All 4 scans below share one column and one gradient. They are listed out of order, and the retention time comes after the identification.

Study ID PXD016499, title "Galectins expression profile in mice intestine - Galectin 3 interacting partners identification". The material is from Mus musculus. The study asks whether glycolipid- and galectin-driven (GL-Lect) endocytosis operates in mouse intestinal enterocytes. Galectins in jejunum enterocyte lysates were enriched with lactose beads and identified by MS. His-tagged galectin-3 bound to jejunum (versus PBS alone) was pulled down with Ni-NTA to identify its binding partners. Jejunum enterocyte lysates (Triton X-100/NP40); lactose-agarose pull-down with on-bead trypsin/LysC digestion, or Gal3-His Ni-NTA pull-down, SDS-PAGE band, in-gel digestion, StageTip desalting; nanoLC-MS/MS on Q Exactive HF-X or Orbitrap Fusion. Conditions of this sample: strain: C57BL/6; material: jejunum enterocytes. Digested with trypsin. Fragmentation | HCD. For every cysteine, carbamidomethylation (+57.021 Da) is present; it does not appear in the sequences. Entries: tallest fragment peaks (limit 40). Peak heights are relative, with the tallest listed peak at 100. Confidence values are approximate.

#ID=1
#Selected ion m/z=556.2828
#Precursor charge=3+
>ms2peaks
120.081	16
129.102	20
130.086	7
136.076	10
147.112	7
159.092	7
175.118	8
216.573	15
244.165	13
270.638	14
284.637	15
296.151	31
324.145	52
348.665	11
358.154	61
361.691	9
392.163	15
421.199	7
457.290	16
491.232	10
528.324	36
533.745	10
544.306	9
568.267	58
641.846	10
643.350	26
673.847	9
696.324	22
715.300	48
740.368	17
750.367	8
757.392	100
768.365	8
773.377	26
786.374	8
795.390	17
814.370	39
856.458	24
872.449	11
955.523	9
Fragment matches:
- 568.267: b4
- 324.145: b2
- 296.151: a2
- 773.377: y7
- 696.324: b5
- 129.102: y1-18
- 795.390: b6
- 120.081: imm(F)
- 284.637: b4^2
- 244.165: y2
- 348.665: b5^2
- 872.449: y8
- 544.306: y5
- 130.086: y1-17
- 421.199: b3
- 147.112: y1
- 159.092: imm(W)
Putative peptide: HWPFQVVNDGDKPK 0.99
tR = 46.4 min

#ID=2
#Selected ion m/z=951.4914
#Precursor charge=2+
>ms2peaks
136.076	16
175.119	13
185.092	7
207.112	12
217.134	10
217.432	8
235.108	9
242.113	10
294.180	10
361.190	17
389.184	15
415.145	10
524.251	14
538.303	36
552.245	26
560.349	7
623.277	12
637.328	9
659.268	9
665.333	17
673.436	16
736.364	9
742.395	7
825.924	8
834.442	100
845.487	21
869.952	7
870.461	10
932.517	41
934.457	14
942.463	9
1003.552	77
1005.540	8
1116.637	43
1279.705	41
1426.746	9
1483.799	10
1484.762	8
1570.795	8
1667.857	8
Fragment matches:
- 834.442: y16^2
- 1003.552: y10
- 1116.637: y11
- 1279.705: y12
- 932.517: y9
- 552.245: internal PSGFY
- 845.487: y8
- 665.333: internal PSGFYI
- 136.076: imm(Y)
- 673.436: y6
- 389.184: internal PSGF
- 175.119: y1
- 623.277: b6
- 207.112: a2
- 870.461: y17^2 iso1
- 1483.799: y14
- 242.113: internal PSG
- 235.108: b2
- 1426.746: y13
- 825.924: y16-17^2
- 1667.857: y16
- 1570.795: y15
- 185.092: internal PS
- 742.395: y14^2
- 869.952: y17^2
- 560.349: y5
Putative peptide: YAPSGFYIASGDISGKLR 0.99
tR = 64.8 min

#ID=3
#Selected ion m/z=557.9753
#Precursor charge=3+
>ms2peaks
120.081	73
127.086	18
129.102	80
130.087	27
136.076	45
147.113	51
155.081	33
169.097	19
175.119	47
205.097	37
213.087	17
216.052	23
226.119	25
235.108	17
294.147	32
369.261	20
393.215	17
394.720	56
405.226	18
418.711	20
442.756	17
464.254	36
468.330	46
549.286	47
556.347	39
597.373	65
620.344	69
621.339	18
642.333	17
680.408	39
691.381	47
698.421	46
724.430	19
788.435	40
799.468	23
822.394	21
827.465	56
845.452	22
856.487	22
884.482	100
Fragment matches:
- 884.482: b8
- 129.102: y1-18
- 120.081: b2-17^2
- 620.344: y6
- 597.373: b5
- 394.720: y8^2
- 827.465: b7
- 147.113: y1
- 691.381: y7
- 698.421: b6
- 468.330: b4
- 788.435: y8
- 680.408: b6-18
- 556.347: y6-64
- 464.254: y4
- 155.081: internal GP
- 294.147: y2
- 130.087: y1-17
- 226.119: internal GPA
- 799.468: a7
- 845.452: y9
- 856.487: a8
- 369.261: b3
- 169.097: internal PA
- 405.226: b7-18^2
- 127.086: internal GP-28
- 393.215: y3
Putative peptide: RVLVETEGPAGVAVM(+15.99)K 0.99
tR = 43.4 min

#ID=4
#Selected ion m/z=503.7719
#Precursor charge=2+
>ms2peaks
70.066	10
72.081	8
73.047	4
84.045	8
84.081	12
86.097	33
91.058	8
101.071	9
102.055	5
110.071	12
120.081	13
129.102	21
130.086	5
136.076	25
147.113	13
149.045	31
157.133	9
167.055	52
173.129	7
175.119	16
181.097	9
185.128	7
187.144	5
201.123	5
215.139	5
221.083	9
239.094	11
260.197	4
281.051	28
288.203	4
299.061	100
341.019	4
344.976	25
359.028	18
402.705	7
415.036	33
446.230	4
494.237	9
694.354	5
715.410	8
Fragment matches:
- 86.097: imm(L/I)
- 175.119: y1
- 101.071: imm(Q)
- 157.133: a2
- 494.237: y4
- 84.045: imm(Q-17)
- 72.081: imm(V)
- 185.128: b2
- 402.705: y7-18^2
- 694.354: y6
Putative peptide: LAQTVMTSR 0.99
tR = 30.7 min